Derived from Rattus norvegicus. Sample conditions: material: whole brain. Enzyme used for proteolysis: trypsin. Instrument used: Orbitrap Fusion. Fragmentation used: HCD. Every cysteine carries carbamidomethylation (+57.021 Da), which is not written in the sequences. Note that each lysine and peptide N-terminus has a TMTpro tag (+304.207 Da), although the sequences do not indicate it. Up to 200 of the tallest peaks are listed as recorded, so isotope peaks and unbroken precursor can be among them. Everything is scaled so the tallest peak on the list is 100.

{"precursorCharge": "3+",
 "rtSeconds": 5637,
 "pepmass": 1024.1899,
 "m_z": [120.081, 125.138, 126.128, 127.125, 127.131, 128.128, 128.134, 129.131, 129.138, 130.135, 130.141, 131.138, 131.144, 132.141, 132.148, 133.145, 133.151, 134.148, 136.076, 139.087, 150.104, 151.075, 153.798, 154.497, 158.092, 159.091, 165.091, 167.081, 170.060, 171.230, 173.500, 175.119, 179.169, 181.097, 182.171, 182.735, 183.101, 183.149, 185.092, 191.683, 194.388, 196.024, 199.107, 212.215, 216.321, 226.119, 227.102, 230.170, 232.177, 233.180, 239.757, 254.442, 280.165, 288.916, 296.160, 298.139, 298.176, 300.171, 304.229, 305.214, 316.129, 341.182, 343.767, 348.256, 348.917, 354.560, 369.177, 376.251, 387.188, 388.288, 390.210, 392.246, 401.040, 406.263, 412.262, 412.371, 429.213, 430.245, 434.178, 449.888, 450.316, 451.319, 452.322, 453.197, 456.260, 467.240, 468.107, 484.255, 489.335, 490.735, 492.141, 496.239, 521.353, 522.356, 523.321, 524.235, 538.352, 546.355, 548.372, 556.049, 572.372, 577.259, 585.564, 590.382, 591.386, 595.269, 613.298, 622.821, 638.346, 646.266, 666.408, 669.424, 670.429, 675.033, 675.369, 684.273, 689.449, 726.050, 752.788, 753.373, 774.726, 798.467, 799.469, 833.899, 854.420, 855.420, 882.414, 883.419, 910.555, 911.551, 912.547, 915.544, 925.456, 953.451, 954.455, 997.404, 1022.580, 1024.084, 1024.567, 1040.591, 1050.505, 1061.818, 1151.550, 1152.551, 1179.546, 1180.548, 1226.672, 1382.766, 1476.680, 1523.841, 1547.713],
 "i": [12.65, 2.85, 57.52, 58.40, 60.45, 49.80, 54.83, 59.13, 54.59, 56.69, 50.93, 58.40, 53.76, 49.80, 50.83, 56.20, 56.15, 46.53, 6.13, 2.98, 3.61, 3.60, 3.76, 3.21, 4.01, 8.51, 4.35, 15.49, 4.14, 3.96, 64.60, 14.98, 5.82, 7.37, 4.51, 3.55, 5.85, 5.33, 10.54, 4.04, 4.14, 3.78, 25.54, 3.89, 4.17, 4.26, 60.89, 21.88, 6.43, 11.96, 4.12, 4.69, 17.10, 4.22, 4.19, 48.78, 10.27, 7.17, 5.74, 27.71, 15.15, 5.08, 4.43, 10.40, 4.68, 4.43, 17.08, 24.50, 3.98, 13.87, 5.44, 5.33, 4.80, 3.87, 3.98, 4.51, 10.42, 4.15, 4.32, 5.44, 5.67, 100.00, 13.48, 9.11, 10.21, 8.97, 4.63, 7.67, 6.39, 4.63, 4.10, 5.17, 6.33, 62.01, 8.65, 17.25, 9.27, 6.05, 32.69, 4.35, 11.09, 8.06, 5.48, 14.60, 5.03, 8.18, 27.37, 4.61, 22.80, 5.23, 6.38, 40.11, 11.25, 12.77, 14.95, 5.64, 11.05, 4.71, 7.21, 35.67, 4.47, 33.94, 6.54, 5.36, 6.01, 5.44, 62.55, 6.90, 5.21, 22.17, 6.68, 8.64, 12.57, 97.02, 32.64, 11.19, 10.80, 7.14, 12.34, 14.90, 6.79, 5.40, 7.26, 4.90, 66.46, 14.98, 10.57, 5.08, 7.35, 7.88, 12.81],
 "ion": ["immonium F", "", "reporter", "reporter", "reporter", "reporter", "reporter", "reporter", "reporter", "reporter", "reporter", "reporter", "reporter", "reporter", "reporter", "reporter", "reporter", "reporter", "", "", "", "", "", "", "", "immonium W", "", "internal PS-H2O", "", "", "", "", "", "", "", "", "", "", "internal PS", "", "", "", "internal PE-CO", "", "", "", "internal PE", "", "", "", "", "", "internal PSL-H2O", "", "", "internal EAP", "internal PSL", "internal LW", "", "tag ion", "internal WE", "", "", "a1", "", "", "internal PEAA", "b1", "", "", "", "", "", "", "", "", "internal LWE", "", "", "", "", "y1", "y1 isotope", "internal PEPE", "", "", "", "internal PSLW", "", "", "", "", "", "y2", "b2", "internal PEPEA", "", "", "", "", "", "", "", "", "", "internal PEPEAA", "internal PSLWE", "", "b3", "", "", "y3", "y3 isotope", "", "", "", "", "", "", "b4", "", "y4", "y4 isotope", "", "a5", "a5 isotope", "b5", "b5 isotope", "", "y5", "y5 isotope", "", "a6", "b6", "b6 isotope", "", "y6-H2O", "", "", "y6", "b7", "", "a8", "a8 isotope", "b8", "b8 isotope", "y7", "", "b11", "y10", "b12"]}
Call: AFDDEAPEPEAAPSLWEIEFAK - confident
Modified residues: only the fixed ones; Precursor mass error: +0.3 ppm; Share of listed intensity explained: 77%; From protein: Small ribosomal subunit protein mS31 (Mrps31, B0BN56); Position in protein: 254-275; Measured neutral mass: 3069.548 Da